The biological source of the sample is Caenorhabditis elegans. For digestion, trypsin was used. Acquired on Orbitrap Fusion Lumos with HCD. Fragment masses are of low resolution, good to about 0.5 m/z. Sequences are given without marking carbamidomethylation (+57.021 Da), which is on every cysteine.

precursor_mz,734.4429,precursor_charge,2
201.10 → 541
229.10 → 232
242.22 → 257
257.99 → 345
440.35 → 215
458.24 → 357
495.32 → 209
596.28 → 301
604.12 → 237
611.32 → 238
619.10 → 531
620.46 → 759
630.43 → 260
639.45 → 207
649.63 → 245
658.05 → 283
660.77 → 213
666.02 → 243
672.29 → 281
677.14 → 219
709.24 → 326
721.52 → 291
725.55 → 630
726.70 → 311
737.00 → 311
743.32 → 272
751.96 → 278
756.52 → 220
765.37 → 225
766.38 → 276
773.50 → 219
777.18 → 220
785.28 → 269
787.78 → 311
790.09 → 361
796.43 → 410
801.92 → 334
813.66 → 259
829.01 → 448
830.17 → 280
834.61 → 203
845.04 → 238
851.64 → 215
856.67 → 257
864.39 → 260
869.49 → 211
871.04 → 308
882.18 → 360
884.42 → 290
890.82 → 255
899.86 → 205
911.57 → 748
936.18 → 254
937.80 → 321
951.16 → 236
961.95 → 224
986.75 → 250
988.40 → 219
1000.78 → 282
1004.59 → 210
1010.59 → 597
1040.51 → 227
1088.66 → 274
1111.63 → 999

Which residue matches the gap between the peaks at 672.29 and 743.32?
Difference 71.03, in line with alanine (A) (residue mass 71.04).

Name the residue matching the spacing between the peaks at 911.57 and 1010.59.
The two peaks differ by 99.02; this matches valine (V), residue mass 99.07.

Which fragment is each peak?
796.43 (y8); 911.57 (y9 +D); 1010.59 (y10 +V); 1111.63 (y11 +T); 620.46 (y12++ +K); 677.14 (y13++ +I); 229.10 (b2 +DI); 458.24 (b4 +KT); 672.29 (b6 +VD); 743.32 (b7 +A); 242.22 (y2-H2O); 201.10 (a2); 611.32 (y6-NH3 or y12-H2O++)

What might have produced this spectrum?
DIKTVDAPILAAIK (high, 99%)

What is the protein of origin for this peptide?
Large ribosomal subunit protein eL6 (rpl-6, P47991), residues 175 to 188.

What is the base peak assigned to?
m/z 1111.63 is y11: the last 11 residues (TVDAPILAAIK), charge 1+.